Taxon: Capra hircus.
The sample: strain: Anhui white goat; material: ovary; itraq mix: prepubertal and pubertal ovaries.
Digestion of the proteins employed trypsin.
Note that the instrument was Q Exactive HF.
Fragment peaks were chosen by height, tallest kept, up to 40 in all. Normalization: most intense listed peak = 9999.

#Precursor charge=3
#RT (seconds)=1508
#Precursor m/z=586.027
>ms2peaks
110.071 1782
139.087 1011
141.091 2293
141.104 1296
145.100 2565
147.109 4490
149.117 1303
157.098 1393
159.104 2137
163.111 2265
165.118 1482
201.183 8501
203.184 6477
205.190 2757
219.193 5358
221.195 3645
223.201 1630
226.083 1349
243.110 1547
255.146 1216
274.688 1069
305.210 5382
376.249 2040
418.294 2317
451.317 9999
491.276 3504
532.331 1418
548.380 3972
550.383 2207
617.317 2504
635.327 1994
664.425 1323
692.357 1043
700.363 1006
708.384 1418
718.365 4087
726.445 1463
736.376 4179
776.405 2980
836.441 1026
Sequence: [iTRAQ8plex]-LNEDK[iTRAQ8plex]PK[iTRAQ8plex]
Confidence in the match: high
Mods: an iTRAQ 8-plex tag on the N-terminus, an iTRAQ 8-plex tag on K5 and an iTRAQ 8-plex tag on K7 | Calculated mass: 1755.0659 Da | Cleavages seen: 5 of 6 | From protein: peptidylprolyl isomerase (FKBP3, A0A452F711) | Stretches of unproven order: E3-D4
Marked peaks: 451.317 y1+; 274.688 y2++; 418.294 b1+; 532.331 b2+; 776.405 b4+; 305.210 whole tag